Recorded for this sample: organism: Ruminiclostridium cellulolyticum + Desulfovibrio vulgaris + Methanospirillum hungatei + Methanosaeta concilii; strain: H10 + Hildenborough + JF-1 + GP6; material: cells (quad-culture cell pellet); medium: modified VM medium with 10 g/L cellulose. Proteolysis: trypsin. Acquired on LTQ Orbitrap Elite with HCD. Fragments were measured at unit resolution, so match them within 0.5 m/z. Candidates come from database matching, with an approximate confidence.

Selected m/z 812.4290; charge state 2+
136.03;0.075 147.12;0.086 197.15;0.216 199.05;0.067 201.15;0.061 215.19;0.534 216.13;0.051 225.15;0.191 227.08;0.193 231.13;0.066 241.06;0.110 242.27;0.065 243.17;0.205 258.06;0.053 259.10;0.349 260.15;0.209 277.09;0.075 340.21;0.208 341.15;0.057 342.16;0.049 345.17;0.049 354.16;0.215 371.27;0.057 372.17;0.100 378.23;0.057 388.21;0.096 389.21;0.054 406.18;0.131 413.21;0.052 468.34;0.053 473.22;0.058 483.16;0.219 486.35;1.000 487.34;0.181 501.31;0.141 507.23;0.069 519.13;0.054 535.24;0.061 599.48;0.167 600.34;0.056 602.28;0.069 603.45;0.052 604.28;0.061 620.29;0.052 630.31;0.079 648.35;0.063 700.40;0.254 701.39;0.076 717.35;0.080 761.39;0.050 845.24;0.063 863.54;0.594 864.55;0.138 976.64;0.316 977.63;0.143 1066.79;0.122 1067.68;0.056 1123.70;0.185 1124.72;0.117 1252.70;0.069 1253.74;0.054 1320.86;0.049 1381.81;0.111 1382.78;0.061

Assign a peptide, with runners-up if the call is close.
EIEEFLYTLPEIK (confident)

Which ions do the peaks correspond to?
Imm-Y: 136.03
y1: 147.12
a2: 215.19
b2-H2O: 225.15
b2: 243.17
b3-H2O: 354.16
y3-H2O: 371.27
b3: 372.17
y4-H2O: 468.34
a4: 473.22
b4-H2O: 483.16
y4: 486.35
y4 13C: 487.34
b4: 501.31
y5: 599.48
y5 13C: 600.34
a5: 620.29
b5-H2O: 630.31
b5: 648.35
y6: 700.40
y6 13C: 701.39
b6: 761.39
y7: 863.54
y7 13C: 864.55
y8: 976.64
y8 13C: 977.63
y9: 1123.70
y9 13C: 1124.72
y10: 1252.70
y10 13C: 1253.74
y11: 1381.81
y11 13C: 1382.78

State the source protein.
AMP-dependent synthetase and ligase (Ccel_1862, B8I367, Ruminiclostridium cellulolyticum), residues 454 to 466.